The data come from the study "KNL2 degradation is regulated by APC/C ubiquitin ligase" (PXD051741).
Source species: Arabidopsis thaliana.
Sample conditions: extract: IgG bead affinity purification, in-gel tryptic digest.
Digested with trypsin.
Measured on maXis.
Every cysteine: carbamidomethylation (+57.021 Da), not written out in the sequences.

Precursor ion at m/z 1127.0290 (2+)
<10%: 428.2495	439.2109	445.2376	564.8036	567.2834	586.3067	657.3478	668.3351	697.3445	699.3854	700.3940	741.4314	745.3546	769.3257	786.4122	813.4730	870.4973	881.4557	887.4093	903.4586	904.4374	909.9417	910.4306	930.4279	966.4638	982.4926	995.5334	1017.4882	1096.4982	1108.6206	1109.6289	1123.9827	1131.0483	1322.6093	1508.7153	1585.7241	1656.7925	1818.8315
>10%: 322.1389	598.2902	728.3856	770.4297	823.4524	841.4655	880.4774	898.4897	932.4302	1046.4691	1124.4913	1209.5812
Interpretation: TGYLYFWNPETNVTQYEK
Estimated confidence: 99%
Alternatives: -
Modifications: none
Monoisotopic mass: 2252.0426 Da
Error: +0.4 ppm
Measured neutral mass: 2252.043 Da
Residues the ladder does not order: T1-Y3, N8-E10, T11-V13, Y16-K18
Fragment assignments: y3 +YEK = 439.21, y4 +Q = 567.28, y5 +T = 668.34, y8 +TNV = 982.49, y11 +NPE = 1322.61, y12 +W = 1508.72, y14 +YF = 1818.83, y15(2+) +L = 966.46, b3 +TGY = 322.14, b5 +LY = 598.29, b6 +F = 745.35, b13 = 1585.72